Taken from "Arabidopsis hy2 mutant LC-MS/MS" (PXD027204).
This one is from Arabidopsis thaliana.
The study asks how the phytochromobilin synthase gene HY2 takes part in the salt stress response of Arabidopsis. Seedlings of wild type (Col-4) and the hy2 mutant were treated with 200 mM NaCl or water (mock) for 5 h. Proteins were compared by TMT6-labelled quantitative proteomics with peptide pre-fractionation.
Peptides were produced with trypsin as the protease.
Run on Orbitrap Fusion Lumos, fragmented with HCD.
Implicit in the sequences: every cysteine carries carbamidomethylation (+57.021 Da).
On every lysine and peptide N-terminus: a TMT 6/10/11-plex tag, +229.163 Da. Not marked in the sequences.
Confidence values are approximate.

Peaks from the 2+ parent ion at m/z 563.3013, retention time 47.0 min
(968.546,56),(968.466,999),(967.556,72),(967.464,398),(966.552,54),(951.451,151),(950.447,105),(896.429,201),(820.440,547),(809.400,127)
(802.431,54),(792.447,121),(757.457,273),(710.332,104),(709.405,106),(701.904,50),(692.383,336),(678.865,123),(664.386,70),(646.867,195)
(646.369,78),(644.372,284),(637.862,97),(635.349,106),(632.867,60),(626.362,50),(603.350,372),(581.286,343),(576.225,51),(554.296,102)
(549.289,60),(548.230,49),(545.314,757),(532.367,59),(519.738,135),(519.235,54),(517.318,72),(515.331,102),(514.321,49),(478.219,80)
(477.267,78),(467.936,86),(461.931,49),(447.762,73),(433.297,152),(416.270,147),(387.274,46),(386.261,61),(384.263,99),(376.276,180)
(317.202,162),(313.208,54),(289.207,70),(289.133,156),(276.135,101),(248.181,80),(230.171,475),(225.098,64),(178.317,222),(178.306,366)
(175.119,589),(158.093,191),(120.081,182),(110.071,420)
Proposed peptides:
1) SVEFQMR - confident
Mods: only the fixed ones; Explained intensity: 41%; Cleavages seen: 6 of 6; Precursor neutral mass: 1124.588 Da
Matched peaks:
mz,ion
120.081,immonium F
158.093,y1-NH3
175.119,y1
230.171,tag ion
289.133,y2-NH3
289.207,a1
317.202,b1
416.270,b2
517.318,a3
545.314,b3
554.296,p-H2O++
581.286,y4
664.386,a4
692.383,b4
710.332,y5
792.447,a5
802.431,b5-H2O
809.400,y6
820.440,b5
Further peaks fit a co-eluting peptide: M(+15.99)PKPPEDSHLEQIVR/4 at m/z 563.31, with y3 387.274, y4 515.331, y5 644.372, y6 757.457